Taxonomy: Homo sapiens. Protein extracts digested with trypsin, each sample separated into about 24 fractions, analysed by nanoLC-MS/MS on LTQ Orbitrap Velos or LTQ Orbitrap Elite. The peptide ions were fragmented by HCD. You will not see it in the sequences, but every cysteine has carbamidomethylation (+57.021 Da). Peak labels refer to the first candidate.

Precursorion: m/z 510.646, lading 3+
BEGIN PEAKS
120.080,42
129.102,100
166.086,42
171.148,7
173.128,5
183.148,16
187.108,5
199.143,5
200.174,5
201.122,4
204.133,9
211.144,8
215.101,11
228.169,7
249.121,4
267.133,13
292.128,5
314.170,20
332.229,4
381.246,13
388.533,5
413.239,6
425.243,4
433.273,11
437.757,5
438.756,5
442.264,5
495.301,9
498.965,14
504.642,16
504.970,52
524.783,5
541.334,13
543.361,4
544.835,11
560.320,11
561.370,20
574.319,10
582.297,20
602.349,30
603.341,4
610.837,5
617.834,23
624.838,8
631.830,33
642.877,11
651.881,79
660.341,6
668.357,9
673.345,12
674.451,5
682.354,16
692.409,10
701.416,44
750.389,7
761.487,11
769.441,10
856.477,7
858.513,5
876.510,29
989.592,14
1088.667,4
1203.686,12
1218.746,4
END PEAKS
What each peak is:
m/z 204.13: y2
m/z 332.23: y3
m/z 433.27: y4
m/z 561.37: y5
m/z 674.45: y6
m/z 761.49: y7
m/z 381.25: y7++
m/z 876.51: y8
m/z 438.76: y8++
m/z 989.59: y9
m/z 495.30: y9++
m/z 1088.67: y10
m/z 544.84: y10++
m/z 1203.69: y11
m/z 602.35: y11++
m/z 651.88: y12++
m/z 701.42: y13++
m/z 228.17: b2
m/z 442.26: b4
m/z 541.33: b5
m/z 769.44: b7
m/z 856.48: b8
m/z 692.41: b13++
m/z 129.10: y1-H2O
m/z 187.11: y2-NH3
m/z 543.36: y5-H2O
m/z 642.88: y12-H2O++
m/z 211.14: b2-NH3
m/z 425.24: b4-NH3
m/z 200.17: a2
m/z 504.64: parent-H2O+++
m/z 504.97: parent-NH3+++
m/z 171.15: internal VV-CO
m/z 173.13: internal SI-CO
m/z 199.14: internal VV
m/z 201.12: internal SI
m/z 215.10: internal VD
m/z 314.17: internal VVD
m/z 413.24: internal VVDV
Suggested sequence: KVVDVLDSIKTKGK
Assignment confidence: confident, 99%
Lower-ranked matches: none close
Modified residues: none; Formula: C68H124N18O21; Organism: Homo sapiens